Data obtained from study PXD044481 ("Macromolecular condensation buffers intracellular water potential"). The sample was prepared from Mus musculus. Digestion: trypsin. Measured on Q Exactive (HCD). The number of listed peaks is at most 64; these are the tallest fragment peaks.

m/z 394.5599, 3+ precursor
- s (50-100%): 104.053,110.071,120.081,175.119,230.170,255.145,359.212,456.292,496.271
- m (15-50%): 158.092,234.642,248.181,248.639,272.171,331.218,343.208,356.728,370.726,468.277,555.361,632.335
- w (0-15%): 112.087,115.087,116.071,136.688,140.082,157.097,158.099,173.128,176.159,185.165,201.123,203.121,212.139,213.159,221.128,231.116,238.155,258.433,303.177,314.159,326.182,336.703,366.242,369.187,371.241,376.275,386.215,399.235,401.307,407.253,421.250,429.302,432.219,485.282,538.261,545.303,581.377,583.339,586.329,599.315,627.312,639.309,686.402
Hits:
#1 [TMT6plex]-EHMVLAPR [99%]
PTMs: a TMT 6/10/11-plex tag on the N-terminus
Calculated mass: 1180.6590 Da
Precursor error: -0.9 ppm
Share of listed intensity explained: 65%
Bonds covered: 7 of 7
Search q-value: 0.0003
Protein match: Chromatin assembly factor 1 subunit A (Chaf1a, Q9QWF0)
Location: 454-461
Species: Mus musculus
Order not shown by the fragments: none
Peak identities:
* 496.271 = b2
* 104.053 = immonium M
* 175.119 = y1
* 255.145 = y2-NH3
* 110.071 = immonium H
* 359.212 = b1
* 230.170 = tag ion
* 456.292 = y4
* 272.171 = y2
* 555.361 = y5
* 468.277 = a2
* 248.639 = b2^2
* 343.208 = y3
* 158.092 = y1-NH3
* 331.218 = a1
* 627.312 = b3
* 203.121 = int MV-CO
* 112.087 = immonium R-NH3
* 326.182 = y3-NH3
* 686.402 = y6
* 213.159 = int VL
* 314.159 = b3^2
* 599.315 = a3
* 185.165 = int VL-CO
* 231.116 = int MV